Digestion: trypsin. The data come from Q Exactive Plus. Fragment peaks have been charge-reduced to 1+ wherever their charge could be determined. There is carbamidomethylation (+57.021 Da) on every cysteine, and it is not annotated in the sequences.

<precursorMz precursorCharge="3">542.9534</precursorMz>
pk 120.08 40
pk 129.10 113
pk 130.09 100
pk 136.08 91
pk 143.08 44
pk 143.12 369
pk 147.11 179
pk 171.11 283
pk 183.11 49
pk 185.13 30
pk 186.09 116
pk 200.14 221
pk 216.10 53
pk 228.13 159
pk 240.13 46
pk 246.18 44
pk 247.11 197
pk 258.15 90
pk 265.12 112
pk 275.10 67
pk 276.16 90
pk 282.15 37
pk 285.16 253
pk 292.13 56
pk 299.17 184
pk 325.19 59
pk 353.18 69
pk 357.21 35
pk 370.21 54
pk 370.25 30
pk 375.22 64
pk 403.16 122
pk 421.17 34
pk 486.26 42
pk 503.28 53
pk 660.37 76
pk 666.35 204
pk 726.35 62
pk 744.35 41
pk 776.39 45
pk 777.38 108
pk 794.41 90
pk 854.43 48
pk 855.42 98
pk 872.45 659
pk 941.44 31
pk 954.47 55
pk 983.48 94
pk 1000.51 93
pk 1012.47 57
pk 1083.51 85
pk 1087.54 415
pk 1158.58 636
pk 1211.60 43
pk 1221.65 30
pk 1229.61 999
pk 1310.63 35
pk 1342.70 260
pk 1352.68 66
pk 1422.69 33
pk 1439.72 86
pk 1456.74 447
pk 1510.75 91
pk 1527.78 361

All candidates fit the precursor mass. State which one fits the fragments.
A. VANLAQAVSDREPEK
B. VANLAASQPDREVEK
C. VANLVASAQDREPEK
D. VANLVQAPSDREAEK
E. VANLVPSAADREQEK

It's B: VANLAASQPDREVEK. Matched fragment ions of the b and y series: 9 for A, 14 for B, 8 for C, 8 for D and 8 for E.

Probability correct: 99%
Peak assignments: 129.10 -> y1-H2O, 130.09 -> y1-NH3, 143.08 -> int(AA), 143.12 -> a2, 147.11 -> y1, 171.11 -> b2, 185.13 -> int(LA), 186.09 -> int(AN), 200.14 -> int(NL-CO), 216.10 -> int(SQ), 228.13 -> int(NL), 258.15 -> y2-H2O, 276.16 -> y2, 285.16 -> b3, 299.17 -> int(ANL), 357.21 -> y3-H2O, 370.21 -> int(ANLA), 375.22 -> y3, 486.26 -> y4-H2O, 660.37 -> y5, 726.35 -> int(PDREVE), 854.43 -> y7-H2O, 855.42 -> y7-NH3, 872.45 -> y7, 983.48 -> y8-NH3, 1000.51 -> y8, 1087.54 -> y9, 1158.58 -> y10, 1211.60 -> y11-H2O, 1229.61 -> y11, 1342.70 -> y12, 1439.72 -> y13-NH3, 1456.74 -> y13, 1510.75 -> y14-NH3, 1527.78 -> y14